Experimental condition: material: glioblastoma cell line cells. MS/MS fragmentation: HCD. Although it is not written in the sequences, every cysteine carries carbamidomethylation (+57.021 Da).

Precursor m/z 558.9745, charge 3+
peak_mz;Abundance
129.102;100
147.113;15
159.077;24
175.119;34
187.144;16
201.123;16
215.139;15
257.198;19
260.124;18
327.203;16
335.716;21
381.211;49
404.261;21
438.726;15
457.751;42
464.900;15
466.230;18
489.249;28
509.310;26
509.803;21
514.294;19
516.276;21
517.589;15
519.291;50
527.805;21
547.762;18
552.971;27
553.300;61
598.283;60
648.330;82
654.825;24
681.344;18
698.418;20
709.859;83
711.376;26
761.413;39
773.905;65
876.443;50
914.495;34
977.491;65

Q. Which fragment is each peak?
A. y(1) at 175.119; y(3) at 404.261; y(4) at 519.291; y(5) at 648.330; y(6) at 761.413; y(6)++ at 381.211; y(7) at 876.443; y(7)++ at 438.726; y(8) at 977.491; y(8)++ at 489.249; y(12)++ at 681.344; y(13)++ at 709.859; y(14)++ at 773.905; y(14)+++ at 516.276; b(2) at 257.198; b(2)++ at 129.102; b(7) at 698.418; b(9) at 914.495; b(9)++ at 457.751; b(10)++ at 514.294; precursor-H2O+++ at 552.971; precursor-NH3+++ at 553.300; int. TV at 201.123

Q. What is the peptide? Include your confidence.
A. KKGPSTVTDLEDTKR
Probability correct: 99%
Could also be: none close